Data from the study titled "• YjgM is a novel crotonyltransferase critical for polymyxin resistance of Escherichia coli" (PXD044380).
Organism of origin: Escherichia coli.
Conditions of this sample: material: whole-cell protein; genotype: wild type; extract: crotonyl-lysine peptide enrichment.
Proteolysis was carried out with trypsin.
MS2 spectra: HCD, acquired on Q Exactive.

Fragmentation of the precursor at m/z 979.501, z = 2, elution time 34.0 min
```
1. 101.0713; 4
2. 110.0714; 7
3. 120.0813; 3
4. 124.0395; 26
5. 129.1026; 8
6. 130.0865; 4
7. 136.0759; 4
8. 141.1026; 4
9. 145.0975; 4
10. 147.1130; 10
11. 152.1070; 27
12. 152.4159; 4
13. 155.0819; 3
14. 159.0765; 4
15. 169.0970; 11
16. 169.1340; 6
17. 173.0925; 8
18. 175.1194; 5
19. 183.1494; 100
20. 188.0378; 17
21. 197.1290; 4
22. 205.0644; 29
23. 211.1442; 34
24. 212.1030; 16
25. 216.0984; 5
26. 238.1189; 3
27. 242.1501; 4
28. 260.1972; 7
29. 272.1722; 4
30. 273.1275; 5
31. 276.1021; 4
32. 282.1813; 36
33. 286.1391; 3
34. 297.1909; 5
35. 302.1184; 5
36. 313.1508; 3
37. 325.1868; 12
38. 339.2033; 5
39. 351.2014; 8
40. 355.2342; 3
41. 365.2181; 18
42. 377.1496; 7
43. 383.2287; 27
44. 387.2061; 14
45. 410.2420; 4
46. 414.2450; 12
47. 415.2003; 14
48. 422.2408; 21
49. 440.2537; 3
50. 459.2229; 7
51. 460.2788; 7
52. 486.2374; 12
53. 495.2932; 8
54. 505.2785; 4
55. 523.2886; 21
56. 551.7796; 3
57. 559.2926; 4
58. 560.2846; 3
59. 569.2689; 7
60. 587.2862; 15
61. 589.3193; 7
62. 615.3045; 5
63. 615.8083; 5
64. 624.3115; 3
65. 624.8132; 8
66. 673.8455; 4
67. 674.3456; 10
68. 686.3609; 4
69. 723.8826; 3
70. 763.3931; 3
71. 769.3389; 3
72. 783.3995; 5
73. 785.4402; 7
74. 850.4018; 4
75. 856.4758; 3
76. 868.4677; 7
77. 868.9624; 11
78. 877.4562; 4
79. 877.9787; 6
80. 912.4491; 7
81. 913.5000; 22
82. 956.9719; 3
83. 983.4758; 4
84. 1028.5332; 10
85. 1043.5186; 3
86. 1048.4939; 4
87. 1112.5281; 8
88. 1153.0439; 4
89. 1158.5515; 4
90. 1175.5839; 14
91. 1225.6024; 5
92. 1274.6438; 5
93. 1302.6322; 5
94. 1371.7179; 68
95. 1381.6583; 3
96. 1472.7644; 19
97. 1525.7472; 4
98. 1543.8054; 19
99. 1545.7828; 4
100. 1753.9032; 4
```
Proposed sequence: GM[Oxidation]PIATPVFDGAK[Crotonyl]EAEIK - 99%
Mods: oxidation on M2 and crotonylation on K13; Molecular formula: C88H140N20O28S; Theoretical neutral mass: 1956.9867 Da; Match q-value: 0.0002; Protein match: DNA-directed RNA polymerase subunit beta (rpoB, P0A8V4); Protein positions: 1179-1196; Organism: Escherichia coli; Order not shown by the fragments: G1-M2, P7-V8, A15-E16
What each peak is: y1 147.1130, y2 260.1972, y4 460.2788, y5 589.3193, y6 785.4402, y7 856.4758, y8 913.5000, y9 1028.5332, y10 1175.5839, y12 1371.7179, y12^2 686.3609, y13 1472.7644, y14 1543.8054, b2 205.0644, b3 302.1184, b4 415.2003, b5 486.2374, b6 587.2862, b8 783.3995, y1-H2O 129.1026, y1-NH3 130.0865, y14-H2O^2 763.3931, y16-H2O^2 868.4677, y16-NH3^2 868.9624, b3-CH4SO 238.1189, b4-CH4SO 351.2014, b5-CH4SO 422.2408, b6-CH4SO 523.2886, b6-H2O 569.2689, a4 387.2061, a6 559.2926, int PIA 282.1813, int GAK[Crotonyl] 325.1868, int PIAT 383.2287, int PVFD 459.2229, imm F 120.0813